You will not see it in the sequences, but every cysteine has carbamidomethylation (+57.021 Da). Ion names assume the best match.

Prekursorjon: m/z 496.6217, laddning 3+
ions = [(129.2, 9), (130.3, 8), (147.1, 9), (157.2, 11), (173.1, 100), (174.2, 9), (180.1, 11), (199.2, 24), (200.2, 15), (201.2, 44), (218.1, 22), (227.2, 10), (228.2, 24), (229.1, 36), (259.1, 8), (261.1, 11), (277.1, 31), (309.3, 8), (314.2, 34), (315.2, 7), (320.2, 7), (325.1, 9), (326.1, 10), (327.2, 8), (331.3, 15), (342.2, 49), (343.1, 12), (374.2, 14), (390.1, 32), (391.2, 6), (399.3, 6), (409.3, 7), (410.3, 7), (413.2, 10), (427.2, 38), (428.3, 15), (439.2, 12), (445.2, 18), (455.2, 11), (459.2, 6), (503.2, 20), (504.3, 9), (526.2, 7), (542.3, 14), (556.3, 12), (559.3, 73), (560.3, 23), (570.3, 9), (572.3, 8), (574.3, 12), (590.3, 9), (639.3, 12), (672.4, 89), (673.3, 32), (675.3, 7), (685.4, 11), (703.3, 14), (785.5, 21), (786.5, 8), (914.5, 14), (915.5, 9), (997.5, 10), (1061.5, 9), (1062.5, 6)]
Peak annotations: 147.1 is y1 +K, 218.1 is y2 +A, 331.3 is y3 +I, 445.2 is y4 +N, 559.3 is y5 +N, 672.4 is y6 +I, 785.5 is y7 +L, 914.5 is y8 +E, 1061.5 is y9 +M[+15.9949], 201.2 is b2 +TV, 314.2 is b3 +I, 427.2 is b4 +I, 574.3 is b5 +M[+15.9949], 703.3 is b6 +E, 129.2 is y1-H2O, 542.3 is y5-NH3, 410.3 is b4-NH3, 556.3 is b5-H2O, 570.3 is b10-H2O++, 173.1 is a2, 399.3 is a4, 675.3 is a6, 428.3 is b4 isotope, 560.3 is y5 isotope, 673.3 is y6 isotope, 786.5 is y7 isotope, 915.5 is y8 isotope, 1062.5 is y9 isotope
Proposed peptide: TVIIM[+15.9949]ELINNIAK [0.99]
Modified residues: oxidation on M5 | Chemical formula: C66H118N16O20S | Calculated mass: 1486.8429 Da | Precursor error: +0.2 ppm | Intensity explained: 58% | Bond coverage: 11 of 12 | Source protein: ATP synthase subunit beta (atpD, Q10Z38) | Taxon: Trichodesmium erythraeum

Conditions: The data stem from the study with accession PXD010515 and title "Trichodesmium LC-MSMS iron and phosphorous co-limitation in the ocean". Origin (species): Trichodesmium erythraeum IMS101. Sample details: strain: IMS101. Protease: trypsin. For these measurements the instrument was Orbitrap Fusion. Fragment tolerance: 0.5 m/z.